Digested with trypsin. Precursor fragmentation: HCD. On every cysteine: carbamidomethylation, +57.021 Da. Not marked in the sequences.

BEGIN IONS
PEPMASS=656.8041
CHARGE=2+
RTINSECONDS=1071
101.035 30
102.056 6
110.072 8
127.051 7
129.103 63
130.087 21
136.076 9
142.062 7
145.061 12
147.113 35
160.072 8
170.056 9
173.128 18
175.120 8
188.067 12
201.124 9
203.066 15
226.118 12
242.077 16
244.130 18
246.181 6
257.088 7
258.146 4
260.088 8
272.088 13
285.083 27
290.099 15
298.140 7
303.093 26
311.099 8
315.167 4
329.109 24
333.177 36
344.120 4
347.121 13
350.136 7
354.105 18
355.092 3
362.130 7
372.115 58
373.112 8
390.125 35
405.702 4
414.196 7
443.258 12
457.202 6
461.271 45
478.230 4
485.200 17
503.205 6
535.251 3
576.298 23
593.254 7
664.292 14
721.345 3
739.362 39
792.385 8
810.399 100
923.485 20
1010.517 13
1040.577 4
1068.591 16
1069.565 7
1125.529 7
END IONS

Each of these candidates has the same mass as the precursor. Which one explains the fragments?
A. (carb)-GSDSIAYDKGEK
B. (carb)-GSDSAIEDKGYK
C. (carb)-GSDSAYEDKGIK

The answer is A. b and y ions matched to peaks: 14 for A, 9 for B and 8 for C.

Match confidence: confident
Peaks accounted for: y1 at 147.113 | y3 at 333.177 | y4 at 461.271 | y5 at 576.298 | y6 at 739.362 | y7 at 810.399 | y7++ at 405.702 | y8 at 923.485 | y9 at 1010.517 | b1 at 101.035 | b2 at 188.067 | b3 at 303.093 | b4 at 390.125 | b5 at 503.205 | y1-H2O at 129.103 | y1-NH3 at 130.087 | y2-H2O at 258.146 | y3-H2O at 315.167 | y4-H2O at 443.258 | y6-H2O at 721.345 | y7-H2O at 792.385 | b2-H2O at 170.056 | b3-H2O at 285.083 | b4-H2O at 372.115 | b5-H2O at 485.200 | a2 at 160.072 | a4 at 362.130 | internal SI-CO at 173.128 | internal SI at 201.124 | internal SD at 203.066 | internal DK at 244.130 | internal SDS-H2O at 272.088 | internal SDS at 290.099 | internal AYD at 350.136 | internal AYDK at 478.230 | imm(E) at 102.056 | imm(Y) at 136.076